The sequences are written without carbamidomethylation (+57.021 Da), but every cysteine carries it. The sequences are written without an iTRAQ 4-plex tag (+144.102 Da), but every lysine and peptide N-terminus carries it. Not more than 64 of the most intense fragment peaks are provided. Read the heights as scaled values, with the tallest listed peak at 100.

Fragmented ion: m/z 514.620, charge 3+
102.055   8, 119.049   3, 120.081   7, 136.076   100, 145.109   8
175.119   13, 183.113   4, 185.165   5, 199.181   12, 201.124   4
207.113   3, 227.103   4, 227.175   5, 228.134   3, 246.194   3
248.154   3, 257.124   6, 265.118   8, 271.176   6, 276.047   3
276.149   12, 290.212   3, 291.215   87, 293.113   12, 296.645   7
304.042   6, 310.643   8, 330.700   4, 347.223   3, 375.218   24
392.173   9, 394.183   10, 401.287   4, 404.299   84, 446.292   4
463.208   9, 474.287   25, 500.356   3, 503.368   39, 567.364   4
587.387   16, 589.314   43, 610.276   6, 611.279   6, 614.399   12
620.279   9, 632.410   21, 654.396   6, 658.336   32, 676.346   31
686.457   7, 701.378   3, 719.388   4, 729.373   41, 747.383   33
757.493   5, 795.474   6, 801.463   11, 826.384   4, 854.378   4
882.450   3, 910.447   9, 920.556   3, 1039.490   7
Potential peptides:
1. MVVDSAYEVIK, almost certain, 99%
Monoisotopic mass: 1540.8415 Da
Share of listed intensity explained: 74%
Bonds covered: 10 of 10
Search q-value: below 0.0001
Source protein: L-lactate dehydrogenase B chain (Ldhb, P16125)
Protein's organism: Mus musculus
Precursor neutral mass: 1540.838 Da
Fragment ions: 102.055 [E immonium] | 136.076 [Y immonium] | 145.109 [whole tag] | 248.154 [a1] | 265.118 [internal YE-CO] | 276.149 [b1] | 291.215 [y1] | 293.113 [internal YE] | 347.223 [a2] | 375.218 [b2] | 404.299 [y2] | 446.292 [a3] | 474.287 [b3] | 503.368 [y3] | 589.314 [b4] | 614.399 [y4-H2O] | 632.410 [y4] | 658.336 [b5-H2O] | 676.346 [b5] | 719.388 [a6] | 729.373 [b6-H2O] | 747.383 [b6] | 795.474 [y5] | 882.450 [a7] | 910.447 [b7] | 1039.490 [b8]

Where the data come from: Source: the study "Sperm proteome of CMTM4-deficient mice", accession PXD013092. Taxon: Mus musculus. Sample conditions: material: sperm; itraq mix: Cmtm4 knockout and wild type. Digested with trypsin. Recorded on Q Exactive.